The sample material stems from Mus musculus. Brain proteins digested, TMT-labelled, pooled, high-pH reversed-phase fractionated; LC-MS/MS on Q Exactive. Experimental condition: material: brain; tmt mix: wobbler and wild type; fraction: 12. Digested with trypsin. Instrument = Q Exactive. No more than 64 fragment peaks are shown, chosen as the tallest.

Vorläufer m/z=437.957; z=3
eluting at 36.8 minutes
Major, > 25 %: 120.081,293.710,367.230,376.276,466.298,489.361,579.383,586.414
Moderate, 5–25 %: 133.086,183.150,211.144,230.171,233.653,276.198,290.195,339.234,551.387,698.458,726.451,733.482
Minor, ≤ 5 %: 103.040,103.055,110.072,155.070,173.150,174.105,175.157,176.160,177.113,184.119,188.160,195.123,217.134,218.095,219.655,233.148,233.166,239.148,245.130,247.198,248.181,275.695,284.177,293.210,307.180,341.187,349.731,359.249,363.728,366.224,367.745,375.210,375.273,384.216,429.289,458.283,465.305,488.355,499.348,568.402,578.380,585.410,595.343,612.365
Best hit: [TMT6plex]-HVLFPLK[TMT6plex]
Certainty: secure
Alternatives: none in contention
Modified residues: a TMT 6/10/11-plex tag on the N-terminus and a TMT 6/10/11-plex tag on K7
Formula: C59[13C]8H108N12[15N]2O12
Explained intensity: 88%
Bond coverage: 6 of 6
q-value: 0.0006
Source protein: Tyrosine--tRNA ligase, cytoplasmic (Yars1, Q91WQ3)
Precursor neutral mass: 1310.849 Da
Stretches of unproven order: none
What each peak is:
b2 466.298
y3 586.414
immonium F 120.081
y1 376.276
b3 579.383
b1 367.230
y2 489.361
y3^2 293.710
tag ion 230.171
int PL-28 183.150
b4 726.451
b3^2 290.195
b2^2 233.653
y4 733.482
a4 698.458
a1 339.234
int PL 211.144
a3 551.387
b1^2 184.119
int FP-28 217.134
int FP 245.130
b4^2 363.728
immonium H 110.072
y3-18 568.402
y1-17 359.249